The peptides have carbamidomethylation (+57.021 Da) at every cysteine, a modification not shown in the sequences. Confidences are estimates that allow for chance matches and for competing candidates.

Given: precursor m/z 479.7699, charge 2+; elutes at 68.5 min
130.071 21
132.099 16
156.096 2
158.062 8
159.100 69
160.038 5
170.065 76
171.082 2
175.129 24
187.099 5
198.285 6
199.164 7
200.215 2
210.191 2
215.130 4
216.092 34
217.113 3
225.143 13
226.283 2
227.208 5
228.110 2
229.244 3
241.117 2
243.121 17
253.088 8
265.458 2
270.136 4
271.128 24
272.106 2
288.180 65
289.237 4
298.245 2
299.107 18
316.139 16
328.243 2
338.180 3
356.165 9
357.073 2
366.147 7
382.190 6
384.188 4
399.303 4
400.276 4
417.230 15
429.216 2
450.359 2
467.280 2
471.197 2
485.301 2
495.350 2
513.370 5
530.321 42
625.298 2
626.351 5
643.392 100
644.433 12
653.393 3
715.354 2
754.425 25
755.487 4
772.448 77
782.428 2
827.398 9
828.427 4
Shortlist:
1) WELLELR, 98%
Modified residues: none | Formula: C45H71N11O12 | Calculated mass: 957.5284 Da | Mass error: -3.3 ppm | Bond coverage: 4 of 6 | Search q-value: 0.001 | Protein: Tyrosine--tRNA ligase, cytoplasmic (YARS1, P54577) | Organism: Homo sapiens | Neutral mass: 957.525 Da | Residues whose order the peaks leave open: E5-R7
What each peak is:
417.23,y3
530.32,y4
643.39,y5
772.45,y6
316.14,b2
429.22,b3
754.43,y6-H2O

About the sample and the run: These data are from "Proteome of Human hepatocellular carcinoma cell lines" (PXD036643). organism=Homo sapiens. Sample conditions: run type: fraction series; strain: HCCLM3; material: cultured cells; health: hepatocellular carcinoma; medium: DMEM with 10% fetal bovine serum; extract: whole-cell lysate tryptic peptides, high-pH reversed-phase fractionated; fraction: 4. The peptides come from proteins digested with trypsin. Instrument and fragmentation method: Q Exactive HF, HCD.